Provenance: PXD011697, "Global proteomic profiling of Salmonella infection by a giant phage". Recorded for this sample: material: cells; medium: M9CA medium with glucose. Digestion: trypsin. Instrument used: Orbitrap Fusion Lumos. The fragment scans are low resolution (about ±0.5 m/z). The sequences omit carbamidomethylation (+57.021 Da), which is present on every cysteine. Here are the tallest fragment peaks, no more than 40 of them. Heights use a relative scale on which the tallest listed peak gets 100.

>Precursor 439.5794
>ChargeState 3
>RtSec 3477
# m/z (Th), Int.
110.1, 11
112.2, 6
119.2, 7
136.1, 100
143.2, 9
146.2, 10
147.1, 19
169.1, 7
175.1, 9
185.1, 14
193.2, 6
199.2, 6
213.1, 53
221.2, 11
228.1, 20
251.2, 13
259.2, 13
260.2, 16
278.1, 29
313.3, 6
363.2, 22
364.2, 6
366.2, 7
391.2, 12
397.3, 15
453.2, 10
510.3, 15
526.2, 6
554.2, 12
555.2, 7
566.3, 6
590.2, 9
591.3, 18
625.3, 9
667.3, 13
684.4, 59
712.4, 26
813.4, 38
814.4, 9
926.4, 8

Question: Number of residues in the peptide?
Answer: 12 residues in total.

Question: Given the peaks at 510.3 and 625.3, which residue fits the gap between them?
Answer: gap=115.0; residue=aspartate (D); residue mass=115.0

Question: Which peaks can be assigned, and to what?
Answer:
| m/z | ion |
|---|---|
| 147.1 | y(1) +K |
| 260.2 | y(2) +L |
| 397.3 | y(3) +H |
| 199.2 | y(3)++ |
| 510.3 | y(4) +L |
| 625.3 | y(5) +D |
| 313.3 | y(5)++ |
| 712.4 | y(6) +S |
| 813.4 | y(7) +T |
| 926.4 | y(8) +I |
| 221.2 | b(2) +YG |
| 278.1 | b(3) +G |
| 391.2 | b(4) +L |
| 193.2 | a(2) |
| 363.2 | a(4) |
| 110.1 | imm. H |
| 136.1 | imm. Y |
| 814.4 | y(7) 13C |

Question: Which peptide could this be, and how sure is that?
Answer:
  YGGLITSDLHLK - confident

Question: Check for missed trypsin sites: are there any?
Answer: No.

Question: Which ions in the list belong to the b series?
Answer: b2, b3 and b4.